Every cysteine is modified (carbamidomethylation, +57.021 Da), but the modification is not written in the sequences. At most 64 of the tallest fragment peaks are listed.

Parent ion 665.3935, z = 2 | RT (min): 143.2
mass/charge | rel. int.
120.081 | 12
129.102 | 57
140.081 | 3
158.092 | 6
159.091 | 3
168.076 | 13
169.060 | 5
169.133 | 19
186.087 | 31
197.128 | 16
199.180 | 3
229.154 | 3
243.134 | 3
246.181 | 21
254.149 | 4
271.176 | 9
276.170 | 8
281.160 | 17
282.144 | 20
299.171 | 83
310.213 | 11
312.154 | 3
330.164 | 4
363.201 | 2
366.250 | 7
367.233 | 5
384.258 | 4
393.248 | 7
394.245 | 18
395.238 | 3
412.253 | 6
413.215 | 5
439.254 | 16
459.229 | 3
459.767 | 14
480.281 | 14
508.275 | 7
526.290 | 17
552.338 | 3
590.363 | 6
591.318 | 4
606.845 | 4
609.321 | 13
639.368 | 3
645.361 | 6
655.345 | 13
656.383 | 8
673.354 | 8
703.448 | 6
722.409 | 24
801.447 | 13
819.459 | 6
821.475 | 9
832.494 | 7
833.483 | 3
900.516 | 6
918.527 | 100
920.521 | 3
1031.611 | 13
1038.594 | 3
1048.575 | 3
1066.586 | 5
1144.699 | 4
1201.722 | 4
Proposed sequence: QGLLPVLESFKV
ID confidence: high, 99%
Calculated mass: 1328.7704 Da; Mass error: +1.5 ppm; Explained intensity: 78%; Cleavages seen: 11 of 11; Source protein: Apolipoprotein A-I (APOA1, P02647); Protein positions: 240-251; Species: Homo sapiens; Measured neutral mass: 1328.772 Da; Order taken from the database: none
Ions assigned: 120.081 = F immonium, 158.092 = a2, 168.076 = b2-H2O, 169.060 = b2-NH3, 169.133 = int. PV-CO, 186.087 = b2, 197.128 = int. PV, 229.154 = y2-NH3, 243.134 = int. LE, 246.181 = y2, 271.176 = a3, 276.170 = int. FK, 281.160 = b3-H2O, 282.144 = b3-NH3, 299.171 = b3, 310.213 = int. LPV, 312.154 = int. LES-H2O, 330.164 = int. LES, 363.201 = int. SFK, 384.258 = a4, 393.248 = y3, 394.245 = b4-H2O, 412.253 = b4, 439.254 = int. PVLE, 459.767 = y8 2+, 480.281 = y4, 590.363 = b6-H2O, 591.318 = y5-H2O, 606.845 = b11 2+, 609.321 = y5, 656.383 = prec-H2O 2+, 673.354 = int. PVLESF, 703.448 = b7-H2O, 722.409 = y6, 821.475 = y7, 832.494 = b8-H2O, 833.483 = b8-NH3, 900.516 = y8-H2O, 918.527 = y8, 1031.611 = y9, 1066.586 = b10-H2O, 1144.699 = y10, 1201.722 = y11

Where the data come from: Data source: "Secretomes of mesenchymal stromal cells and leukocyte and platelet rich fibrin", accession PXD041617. Organism of origin: Homo sapiens. Sample details: material: L-PRF conditioned medium; extract: conditioned medium, 3 kDa ultrafiltration. Digested with trypsin. Note that the data were acquired on LTQ Orbitrap Elite with HCD fragmentation.